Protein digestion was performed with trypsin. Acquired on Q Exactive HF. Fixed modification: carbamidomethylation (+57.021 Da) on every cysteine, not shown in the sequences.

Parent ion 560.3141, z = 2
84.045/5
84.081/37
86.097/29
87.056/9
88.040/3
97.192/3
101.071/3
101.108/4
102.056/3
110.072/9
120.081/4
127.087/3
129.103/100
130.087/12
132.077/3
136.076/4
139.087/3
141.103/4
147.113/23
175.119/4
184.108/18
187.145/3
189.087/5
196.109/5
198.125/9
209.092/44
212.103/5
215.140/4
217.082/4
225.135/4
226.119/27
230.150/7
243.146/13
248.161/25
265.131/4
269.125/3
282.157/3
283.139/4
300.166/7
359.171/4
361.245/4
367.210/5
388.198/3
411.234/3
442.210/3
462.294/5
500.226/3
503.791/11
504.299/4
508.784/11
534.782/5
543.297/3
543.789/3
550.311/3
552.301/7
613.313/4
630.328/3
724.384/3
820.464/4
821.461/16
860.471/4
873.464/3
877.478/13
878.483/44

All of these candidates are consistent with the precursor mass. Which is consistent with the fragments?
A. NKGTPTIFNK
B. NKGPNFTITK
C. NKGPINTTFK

Answer: B
Matched b and y ions stand at 5 for A, 8 for B and 5 for C.

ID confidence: firm, 99%
Peak labels:
129.103 → y1-H2O
84.081 → immonium K-NH3
86.097 → immonium L/I
226.119 → b2-NH3
248.161 → y2
147.113 → y1
877.478 → y8
243.146 → b2
130.087 → y1-NH3
87.056 → a1
230.150 → y2-H2O
300.166 → b3
462.294 → y4
225.135 → b2-H2O
361.245 → y3
820.464 → y7
120.081 → immonium F
359.171 → PNF internal
101.108 → immonium K
283.139 → b3-NH3
282.157 → b3-H2O
269.125 → GPN internal